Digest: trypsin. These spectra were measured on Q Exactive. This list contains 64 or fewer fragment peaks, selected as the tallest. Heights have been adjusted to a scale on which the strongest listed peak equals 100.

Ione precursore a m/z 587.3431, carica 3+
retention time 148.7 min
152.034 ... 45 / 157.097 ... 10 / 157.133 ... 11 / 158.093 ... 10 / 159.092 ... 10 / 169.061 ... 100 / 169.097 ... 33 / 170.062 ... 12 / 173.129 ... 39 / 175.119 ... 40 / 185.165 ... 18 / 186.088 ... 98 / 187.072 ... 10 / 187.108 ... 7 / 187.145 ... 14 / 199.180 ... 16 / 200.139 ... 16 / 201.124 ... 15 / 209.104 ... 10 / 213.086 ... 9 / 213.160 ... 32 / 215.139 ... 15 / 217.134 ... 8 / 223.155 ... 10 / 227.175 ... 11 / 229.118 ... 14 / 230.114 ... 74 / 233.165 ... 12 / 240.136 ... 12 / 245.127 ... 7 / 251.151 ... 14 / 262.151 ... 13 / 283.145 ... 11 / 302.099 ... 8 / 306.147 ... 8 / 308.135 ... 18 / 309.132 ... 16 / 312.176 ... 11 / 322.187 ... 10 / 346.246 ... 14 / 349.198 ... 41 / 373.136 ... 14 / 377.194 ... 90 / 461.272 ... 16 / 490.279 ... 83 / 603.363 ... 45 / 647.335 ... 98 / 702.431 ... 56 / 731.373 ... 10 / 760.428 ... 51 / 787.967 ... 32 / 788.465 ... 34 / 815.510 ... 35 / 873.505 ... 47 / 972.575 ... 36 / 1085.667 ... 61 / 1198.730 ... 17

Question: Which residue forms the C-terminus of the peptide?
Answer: Lysine (K)

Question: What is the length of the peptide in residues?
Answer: It has 17 residues.

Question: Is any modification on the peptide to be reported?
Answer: No modifications to list.

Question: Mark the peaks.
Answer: 346.246 (y3 +AKK), 461.272 (y4 +D), 647.335 (y6 +GE), 760.428 (y7 +L), 873.505 (y8 +L), 972.575 (y9 +V), 1085.667 (y10 +I), 1198.730 (y11 +I), 787.967 (y15²⁺), 186.088 (b2 +GQ), 283.145 (b3 +P), 169.061 (b2-NH3), 158.093 (a2), 240.136 (internal-PAA), 302.099 (internal-GED), 322.187 (internal-AHI), 373.136 (internal-GEDA), 377.194 (internal-PAAH), 490.279 (internal-PAAHI), 603.363 (internal-PAAHII), 170.062 (b2-NH3 13C), 788.465 (y15²⁺ 13C)

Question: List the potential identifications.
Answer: GQPAAHIIVLLGEDAKK - 99%